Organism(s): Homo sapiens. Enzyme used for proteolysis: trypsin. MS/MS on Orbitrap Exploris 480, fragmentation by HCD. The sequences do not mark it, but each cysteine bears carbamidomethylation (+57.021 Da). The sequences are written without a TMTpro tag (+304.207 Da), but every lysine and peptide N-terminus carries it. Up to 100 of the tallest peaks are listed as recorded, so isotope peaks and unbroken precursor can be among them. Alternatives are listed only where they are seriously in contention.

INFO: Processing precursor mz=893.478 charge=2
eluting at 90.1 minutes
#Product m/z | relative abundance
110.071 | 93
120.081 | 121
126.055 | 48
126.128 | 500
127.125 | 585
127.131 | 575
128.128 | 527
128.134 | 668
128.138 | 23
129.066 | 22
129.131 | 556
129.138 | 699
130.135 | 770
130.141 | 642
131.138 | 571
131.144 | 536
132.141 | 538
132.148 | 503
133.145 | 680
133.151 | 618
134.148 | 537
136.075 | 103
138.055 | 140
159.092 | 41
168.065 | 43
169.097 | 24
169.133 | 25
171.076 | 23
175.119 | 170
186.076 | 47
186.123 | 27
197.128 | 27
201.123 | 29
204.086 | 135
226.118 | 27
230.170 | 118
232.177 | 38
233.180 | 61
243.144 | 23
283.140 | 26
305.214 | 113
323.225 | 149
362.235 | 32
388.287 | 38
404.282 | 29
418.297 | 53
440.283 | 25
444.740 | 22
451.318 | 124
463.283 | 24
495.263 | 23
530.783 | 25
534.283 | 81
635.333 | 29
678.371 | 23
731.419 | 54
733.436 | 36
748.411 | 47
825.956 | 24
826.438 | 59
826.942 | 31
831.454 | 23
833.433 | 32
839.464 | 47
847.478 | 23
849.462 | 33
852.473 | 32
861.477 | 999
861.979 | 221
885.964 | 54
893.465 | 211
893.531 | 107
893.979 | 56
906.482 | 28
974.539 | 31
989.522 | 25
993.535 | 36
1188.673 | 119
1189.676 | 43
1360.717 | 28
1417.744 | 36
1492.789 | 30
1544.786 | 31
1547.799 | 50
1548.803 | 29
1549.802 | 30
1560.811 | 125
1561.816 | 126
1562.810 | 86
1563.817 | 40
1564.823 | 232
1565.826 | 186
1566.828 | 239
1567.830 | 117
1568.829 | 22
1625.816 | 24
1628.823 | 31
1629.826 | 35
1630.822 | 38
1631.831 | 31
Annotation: y1+ 175.119, y6+ 733.436, b1+ 362.235, b3+ 534.283, b4+ 635.333, b5+ 748.411, b6+ 849.462, b7+ 906.482, y9-CH4SO+ 974.539, y11-CH4SO+ 1188.673, y13-CH4SO+ 1360.717, b6-H2O+ 831.454, b8-CH4SO+ 989.522, parent-CH4SO++ 861.477, imm F 120.081, tag ion 305.214, reporter ion 126.128, reporter ion 127.125, reporter ion 127.131, reporter ion 128.128, reporter ion 128.134, reporter ion 128.138, reporter ion 129.131, reporter ion 129.138, reporter ion 130.135, reporter ion 130.141, reporter ion 131.138, reporter ion 131.144, reporter ion 132.141, reporter ion 132.148, reporter ion 133.145, reporter ion 133.151, reporter ion 134.148, parent-CH4SO++ isotope 861.979, y11-CH4SO+ isotope 1189.676
Potential peptides: {"GGN(deam)TLTGM(ox)ALNFIR": "85%"}
PTMs: deamidation on N3 and oxidation on M8 | Calculated mass: 1784.9416 Da | Matched intensity: 75% | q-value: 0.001 | From protein: Collagen alpha-1(XII) chain (COL12A1, Q99715) | Species: Homo sapiens | Order taken from the database: G2-N3, A9-I13